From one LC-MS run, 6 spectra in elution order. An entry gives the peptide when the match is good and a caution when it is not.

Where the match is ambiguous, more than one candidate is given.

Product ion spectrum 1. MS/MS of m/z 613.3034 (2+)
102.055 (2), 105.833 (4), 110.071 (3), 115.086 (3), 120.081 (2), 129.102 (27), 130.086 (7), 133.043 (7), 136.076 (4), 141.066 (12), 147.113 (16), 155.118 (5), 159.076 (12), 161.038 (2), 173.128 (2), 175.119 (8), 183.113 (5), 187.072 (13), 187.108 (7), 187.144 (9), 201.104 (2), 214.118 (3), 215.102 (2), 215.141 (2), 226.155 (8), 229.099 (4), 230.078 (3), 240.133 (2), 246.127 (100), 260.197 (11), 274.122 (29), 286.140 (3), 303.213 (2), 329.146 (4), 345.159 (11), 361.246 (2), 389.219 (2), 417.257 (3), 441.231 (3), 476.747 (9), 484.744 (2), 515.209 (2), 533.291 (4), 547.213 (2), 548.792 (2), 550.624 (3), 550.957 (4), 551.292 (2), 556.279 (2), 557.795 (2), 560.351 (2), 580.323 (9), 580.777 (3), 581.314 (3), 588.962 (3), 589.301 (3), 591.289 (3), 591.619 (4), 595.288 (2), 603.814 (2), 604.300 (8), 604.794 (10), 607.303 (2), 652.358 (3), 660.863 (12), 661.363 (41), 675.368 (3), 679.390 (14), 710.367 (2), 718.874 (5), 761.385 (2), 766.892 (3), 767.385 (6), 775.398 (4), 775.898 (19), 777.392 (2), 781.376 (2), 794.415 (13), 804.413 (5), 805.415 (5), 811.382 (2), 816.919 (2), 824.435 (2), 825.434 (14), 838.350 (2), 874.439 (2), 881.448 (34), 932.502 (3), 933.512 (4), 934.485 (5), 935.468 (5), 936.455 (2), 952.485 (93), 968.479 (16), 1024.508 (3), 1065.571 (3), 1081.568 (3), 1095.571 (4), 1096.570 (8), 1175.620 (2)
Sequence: C(+57.02)IASDVYNKR
Match confidence: 0.99
Modifications: carbamidomethylation on C1; Intensity explained: 51%; Cleavages seen: 9 of 9
Fragment matches:
133.043 a1+
136.076 imm Y
141.066 int. AS-H2O
159.076 int. AS
175.119 y1+
187.108 int. DV-CO
215.102 int. DV
246.127 a2+
274.122 b2+
303.213 y2+
345.159 b3+
417.257 y3+
441.231 y7++
476.747 y8++
533.291 y9++
547.213 b5+
580.323 y4+
604.300 precursor-H2O++
604.794 precursor-NH3++
679.390 y5+
777.392 y6-NH3+
794.415 y6+
881.448 y7+
952.485 y8+
1065.571 y9+

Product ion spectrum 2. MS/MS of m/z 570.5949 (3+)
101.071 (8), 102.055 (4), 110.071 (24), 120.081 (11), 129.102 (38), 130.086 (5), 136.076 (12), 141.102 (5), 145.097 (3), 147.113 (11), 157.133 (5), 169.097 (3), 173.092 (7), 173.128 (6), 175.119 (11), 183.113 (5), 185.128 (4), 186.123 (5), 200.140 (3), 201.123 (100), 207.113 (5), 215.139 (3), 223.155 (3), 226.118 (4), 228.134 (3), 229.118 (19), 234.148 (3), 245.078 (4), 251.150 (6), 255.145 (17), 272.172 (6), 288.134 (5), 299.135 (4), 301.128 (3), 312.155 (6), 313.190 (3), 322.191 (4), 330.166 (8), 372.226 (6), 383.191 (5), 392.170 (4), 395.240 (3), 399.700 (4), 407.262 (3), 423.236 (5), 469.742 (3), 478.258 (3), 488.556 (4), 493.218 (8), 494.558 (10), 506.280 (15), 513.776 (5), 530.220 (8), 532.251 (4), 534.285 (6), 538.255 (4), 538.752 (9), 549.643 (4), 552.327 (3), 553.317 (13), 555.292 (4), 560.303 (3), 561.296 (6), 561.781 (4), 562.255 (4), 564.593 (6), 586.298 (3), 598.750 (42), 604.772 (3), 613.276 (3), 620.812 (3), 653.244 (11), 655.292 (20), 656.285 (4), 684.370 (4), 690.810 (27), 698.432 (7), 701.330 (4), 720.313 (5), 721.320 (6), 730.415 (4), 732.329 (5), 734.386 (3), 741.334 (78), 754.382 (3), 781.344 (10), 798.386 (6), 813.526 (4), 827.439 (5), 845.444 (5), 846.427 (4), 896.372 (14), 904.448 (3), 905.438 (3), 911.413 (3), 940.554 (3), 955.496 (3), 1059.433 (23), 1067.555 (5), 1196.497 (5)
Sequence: DLTALHYDKC(+57.02)TC(+57.02)GR
Match confidence: 0.99
Modifications: carbamidomethylation on C10 and carbamidomethylation on C12; Intensity explained: 58%; Cleavages seen: 12 of 13
Fragment matches:
110.071 imm H
136.076 imm Y
145.097 int. TA-CO
157.133 int. AL-CO
173.092 int. TA
175.119 y1+
185.128 int. AL
201.123 a2+
215.139 int. LT
223.155 int. LH-CO
229.118 b2+
251.150 int. LH
301.128 int. HY
312.155 b3-H2O+
330.166 b3+
383.191 b4-H2O+
392.170 y3+
423.236 int. TALH
493.218 y4+
494.558 y12+++
530.220 y8++
532.251 y13+++
564.593 precursor-H2O+++
598.750 y9++
653.244 y5+
655.292 y10++
690.810 y11++
732.329 y12-H2O++
741.334 y12++
781.344 y6+
896.372 y7+
1059.433 y8+
1196.497 y9+

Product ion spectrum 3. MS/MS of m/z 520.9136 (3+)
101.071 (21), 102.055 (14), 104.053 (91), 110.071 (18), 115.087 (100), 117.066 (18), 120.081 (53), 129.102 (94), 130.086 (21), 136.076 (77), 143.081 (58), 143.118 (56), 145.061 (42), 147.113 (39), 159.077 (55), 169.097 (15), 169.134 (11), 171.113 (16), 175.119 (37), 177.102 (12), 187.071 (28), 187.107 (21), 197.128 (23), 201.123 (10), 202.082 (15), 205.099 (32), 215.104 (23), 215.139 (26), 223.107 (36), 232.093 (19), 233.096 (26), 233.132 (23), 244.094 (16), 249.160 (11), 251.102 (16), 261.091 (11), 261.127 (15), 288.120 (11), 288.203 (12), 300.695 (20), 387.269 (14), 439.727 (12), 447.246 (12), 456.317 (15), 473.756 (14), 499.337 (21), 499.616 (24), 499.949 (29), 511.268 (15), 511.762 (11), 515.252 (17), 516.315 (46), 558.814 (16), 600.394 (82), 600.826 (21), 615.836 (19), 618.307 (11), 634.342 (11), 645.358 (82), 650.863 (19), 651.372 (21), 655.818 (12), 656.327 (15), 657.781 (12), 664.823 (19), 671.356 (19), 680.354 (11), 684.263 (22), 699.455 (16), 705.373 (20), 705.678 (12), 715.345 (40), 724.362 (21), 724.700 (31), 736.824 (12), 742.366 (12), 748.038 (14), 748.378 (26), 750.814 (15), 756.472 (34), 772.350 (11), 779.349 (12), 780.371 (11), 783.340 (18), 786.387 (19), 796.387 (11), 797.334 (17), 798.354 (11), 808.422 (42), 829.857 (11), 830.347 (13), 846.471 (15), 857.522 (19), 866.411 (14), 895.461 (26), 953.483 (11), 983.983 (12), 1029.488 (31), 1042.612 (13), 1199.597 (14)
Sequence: MTEGIYDKEEFAK
Match confidence: 0.99
Modifications: none; Intensity explained: 25%; Cleavages seen: 5 of 12
Fragment matches:
102.055 imm E
104.053 imm M
120.081 imm F
129.102 y1-H2O+
130.086 y1-NH3+
136.076 imm Y
147.113 y1+
201.123 y2-NH3+
205.099 a2+
233.096 b2+
288.120 int. TEG
515.252 y8++
655.818 y11-H2O++
664.823 y11++
715.345 y12++
1029.488 y8+
1199.597 y10+
Likely co-fragmented peptide: SGSYEEVLR [z=2] - b2+ 145.061, y1+ 175.119, b3+ 232.093, y2+ 288.203, y3+ 387.269, y4+ 516.315, y5+ 645.358, y6+ 808.422

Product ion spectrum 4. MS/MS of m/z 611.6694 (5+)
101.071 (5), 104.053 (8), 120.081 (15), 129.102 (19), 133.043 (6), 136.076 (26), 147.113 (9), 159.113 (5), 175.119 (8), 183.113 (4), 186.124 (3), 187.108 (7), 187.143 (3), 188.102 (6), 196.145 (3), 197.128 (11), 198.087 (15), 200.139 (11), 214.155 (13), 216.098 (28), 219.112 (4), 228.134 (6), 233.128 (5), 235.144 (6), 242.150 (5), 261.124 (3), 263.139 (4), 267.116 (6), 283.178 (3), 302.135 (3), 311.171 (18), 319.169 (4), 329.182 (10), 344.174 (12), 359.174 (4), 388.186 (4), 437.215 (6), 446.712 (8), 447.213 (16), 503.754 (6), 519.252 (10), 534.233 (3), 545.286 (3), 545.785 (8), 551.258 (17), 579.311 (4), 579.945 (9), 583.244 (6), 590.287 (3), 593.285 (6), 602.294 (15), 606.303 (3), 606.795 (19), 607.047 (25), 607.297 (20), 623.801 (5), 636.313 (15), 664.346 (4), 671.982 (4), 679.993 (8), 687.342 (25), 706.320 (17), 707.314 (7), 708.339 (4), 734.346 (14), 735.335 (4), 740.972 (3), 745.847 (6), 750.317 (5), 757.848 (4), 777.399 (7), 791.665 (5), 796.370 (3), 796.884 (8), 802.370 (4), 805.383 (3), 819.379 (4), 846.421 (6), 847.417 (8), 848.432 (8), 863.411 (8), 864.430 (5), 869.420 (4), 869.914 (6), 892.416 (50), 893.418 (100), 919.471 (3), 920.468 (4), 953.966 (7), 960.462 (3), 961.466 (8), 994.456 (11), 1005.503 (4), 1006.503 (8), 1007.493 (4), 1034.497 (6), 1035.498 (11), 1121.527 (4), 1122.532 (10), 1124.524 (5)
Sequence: KPLEATC(+57.02)C(+57.02)C(+57.02)GGHDTC(+57.02)EKDVATLNFDR
Match confidence: 0.60
Fragment matches:
120.081 imm F
133.043 imm C(cam)
175.119 y1+
219.112 y3++
437.215 y3+
534.233 y4-NH3+
551.258 y4+
664.346 y5+
734.346 y12++
Likely co-fragmented peptide: QIYMSQVSNKGEKFDPAAESGR [z=4] - b2+ 242.150, y5+ 519.252, y6+ 590.287, y7+ 687.342, y8+ 802.370

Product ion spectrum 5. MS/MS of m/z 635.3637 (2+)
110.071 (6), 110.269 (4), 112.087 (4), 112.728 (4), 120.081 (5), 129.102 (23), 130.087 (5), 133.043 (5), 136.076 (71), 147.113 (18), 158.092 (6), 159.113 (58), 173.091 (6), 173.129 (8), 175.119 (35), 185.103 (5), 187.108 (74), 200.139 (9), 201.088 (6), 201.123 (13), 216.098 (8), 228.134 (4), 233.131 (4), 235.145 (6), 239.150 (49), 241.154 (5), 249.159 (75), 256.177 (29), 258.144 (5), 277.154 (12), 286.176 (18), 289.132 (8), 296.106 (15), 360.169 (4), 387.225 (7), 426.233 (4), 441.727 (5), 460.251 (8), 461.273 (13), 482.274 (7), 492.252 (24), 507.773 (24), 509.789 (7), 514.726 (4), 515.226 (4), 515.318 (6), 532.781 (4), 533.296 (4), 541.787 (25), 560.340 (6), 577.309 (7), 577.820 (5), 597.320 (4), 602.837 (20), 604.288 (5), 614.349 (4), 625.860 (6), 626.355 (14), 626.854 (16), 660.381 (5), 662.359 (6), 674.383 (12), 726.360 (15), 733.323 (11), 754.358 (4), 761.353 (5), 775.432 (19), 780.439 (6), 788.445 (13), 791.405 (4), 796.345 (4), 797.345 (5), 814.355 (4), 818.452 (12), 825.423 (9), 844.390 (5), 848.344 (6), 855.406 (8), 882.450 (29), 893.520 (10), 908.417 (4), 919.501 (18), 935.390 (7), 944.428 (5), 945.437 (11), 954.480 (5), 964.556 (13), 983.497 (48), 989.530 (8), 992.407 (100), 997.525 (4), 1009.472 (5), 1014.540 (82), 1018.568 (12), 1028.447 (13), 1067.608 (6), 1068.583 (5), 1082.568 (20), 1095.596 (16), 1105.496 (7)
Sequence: VRPEQGLLAMR
Match confidence: 0.90
Modifications: none; Intensity explained: 25%; Cleavages seen: 7 of 10
Fragment matches:
112.087 imm R-NH3
158.092 y1-NH3+
175.119 y1+
239.150 b2-NH3+
256.177 b2+
289.132 y2-NH3+
360.169 y3-NH3+
482.274 b4+
507.773 y9++
577.309 y10-NH3++
626.355 precursor-H2O++
626.854 precursor-H2O++ 13C
660.381 y6+
780.439 b7+
788.445 y7+
893.520 b8+
964.556 b9+
1014.540 y9+
1067.608 a10+
1095.596 b10+
Likely co-fragmented peptide: SVVTGVEM(+15.99)FRK [z=2] - y1+ 147.113, b2+ 187.108, b3+ 286.176, b4+ 387.225, y4+ 597.320, y5+ 726.360, y6+ 825.423, y7+ 882.450, y8+ 983.497, y9+ 1082.568

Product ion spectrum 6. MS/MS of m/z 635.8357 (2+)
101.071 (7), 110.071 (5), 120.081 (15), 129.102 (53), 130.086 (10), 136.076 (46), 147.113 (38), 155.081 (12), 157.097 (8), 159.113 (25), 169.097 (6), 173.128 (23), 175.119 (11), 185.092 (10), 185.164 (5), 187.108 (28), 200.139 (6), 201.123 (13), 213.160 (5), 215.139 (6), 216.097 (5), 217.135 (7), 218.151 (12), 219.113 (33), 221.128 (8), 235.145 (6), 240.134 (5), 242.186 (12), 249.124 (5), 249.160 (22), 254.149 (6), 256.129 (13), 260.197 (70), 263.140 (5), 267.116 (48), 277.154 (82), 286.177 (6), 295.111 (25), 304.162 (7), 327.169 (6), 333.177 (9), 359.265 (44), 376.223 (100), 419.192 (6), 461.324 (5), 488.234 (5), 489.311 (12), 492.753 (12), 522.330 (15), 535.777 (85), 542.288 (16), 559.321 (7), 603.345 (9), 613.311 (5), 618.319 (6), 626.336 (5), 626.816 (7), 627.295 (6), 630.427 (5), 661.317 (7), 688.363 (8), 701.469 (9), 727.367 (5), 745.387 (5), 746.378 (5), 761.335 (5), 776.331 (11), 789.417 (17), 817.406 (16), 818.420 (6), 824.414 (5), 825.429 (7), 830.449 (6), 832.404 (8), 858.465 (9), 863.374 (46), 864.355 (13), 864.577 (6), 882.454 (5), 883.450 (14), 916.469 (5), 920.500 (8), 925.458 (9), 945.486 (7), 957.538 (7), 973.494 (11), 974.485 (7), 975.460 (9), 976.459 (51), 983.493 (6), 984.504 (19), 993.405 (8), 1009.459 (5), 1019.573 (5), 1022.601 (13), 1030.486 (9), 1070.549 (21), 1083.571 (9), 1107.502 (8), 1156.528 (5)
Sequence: TVPGVEEGVVER
Match confidence: 0.90
Modifications: none; Intensity explained: 15%; Cleavages seen: 8 of 11
Fragment matches:
173.128 a2+
175.119 y1+
201.123 b2+
304.162 y2+
535.777 y10++
542.288 y5-NH3+
559.321 y5+
688.363 y6+
817.406 y7+
916.469 y8+
973.494 y9+
1070.549 y10+
Likely co-fragmented peptide: SVVTGVEM(+15.99)FRK [z=2] - y1+ 147.113, b2+ 187.108, b3+ 286.177, y6+ 825.429, y7+ 882.454, y8+ 983.493

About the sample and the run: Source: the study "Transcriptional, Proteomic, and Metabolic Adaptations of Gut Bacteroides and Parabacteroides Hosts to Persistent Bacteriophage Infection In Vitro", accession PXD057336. Protein digestion was performed with trypsin. Fragment spectra were generated by HCD and measured on Orbitrap Exploris 480.